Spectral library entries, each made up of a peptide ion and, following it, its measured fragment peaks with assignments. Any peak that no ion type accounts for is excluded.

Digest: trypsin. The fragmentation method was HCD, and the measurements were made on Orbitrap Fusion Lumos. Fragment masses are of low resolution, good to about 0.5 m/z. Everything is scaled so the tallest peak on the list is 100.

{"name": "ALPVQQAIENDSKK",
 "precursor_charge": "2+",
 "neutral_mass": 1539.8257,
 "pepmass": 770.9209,
 "MZ": [185.15, 282.24, 362.30, 381.14, 572.09, 591.31, 630.37, 637.43, 679.12, 703.28, 720.41, 815.37, 833.46, 834.46, 887.54, 904.49, 1014.60, 1015.56, 1016.55, 1032.54, 1033.56, 1143.62, 1144.61, 1160.63, 1259.81, 1260.73, 1356.79, 1357.74],
 "abundance": [3, 4, 5, 3, 15, 4, 3, 6, 100, 3, 7, 3, 16, 6, 5, 14, 4, 11, 4, 18, 9, 11, 5, 18, 8, 4, 12, 9],
 "assignment": ["b2", "b3", "y3", "b4", "y10-H2O++", "y5", "y11++", "b6", "y12++", "y6-NH3", "y6", "y7-H2O", "y7", "y7 M+1", "y8-NH3", "y8", "y9-H2O", "y9-NH3", "y9-NH3 M+1", "y9", "y9 M+1", "y10-NH3", "y10-NH3 M+1", "y10", "y11", "y11 M+1", "y12", "y12 M+1"]}
Confidence in the match: high, 99%